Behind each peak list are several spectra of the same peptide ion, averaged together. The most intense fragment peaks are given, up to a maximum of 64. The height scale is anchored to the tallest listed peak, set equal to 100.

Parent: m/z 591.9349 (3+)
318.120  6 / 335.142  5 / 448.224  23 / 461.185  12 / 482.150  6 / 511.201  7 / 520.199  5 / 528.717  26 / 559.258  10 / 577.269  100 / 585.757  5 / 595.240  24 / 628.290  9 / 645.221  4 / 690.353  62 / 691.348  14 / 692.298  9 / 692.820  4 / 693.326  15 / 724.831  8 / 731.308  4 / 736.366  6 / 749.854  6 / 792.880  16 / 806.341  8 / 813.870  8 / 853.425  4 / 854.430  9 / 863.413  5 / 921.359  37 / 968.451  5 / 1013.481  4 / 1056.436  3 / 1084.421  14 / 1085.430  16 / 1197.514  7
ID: YYLHN[+0.9840]NDYLEIC[+57.0215]R, probable, 85% or YYLHNN[+0.9840]DYLEIC[+57.0215]R, unlikely, 10%
Localization is not certain.
Modifications: deamidation on N5 and carbamidomethylation on C12 | Calculated mass: 1772.7828 Da | Explained intensity: 68% | Stretches of unproven order: Y1-H4, C12-R13
Peak identities (best match):
577.269	b4
690.353	y5
921.359	b7
448.224	y3
1085.430	b8 iso1
691.348	y5 iso1
1084.421	b8
461.185	b7 2+
559.258	b4-H2O
692.298	b5
806.341	b6
1197.514	b9
482.150	int. HN[+0.9840]ND
318.120	y2-NH3
968.451	y7
335.142	y2
853.425	y6
1056.436	a8

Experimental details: Species: Zea mays. Fragmented by CID.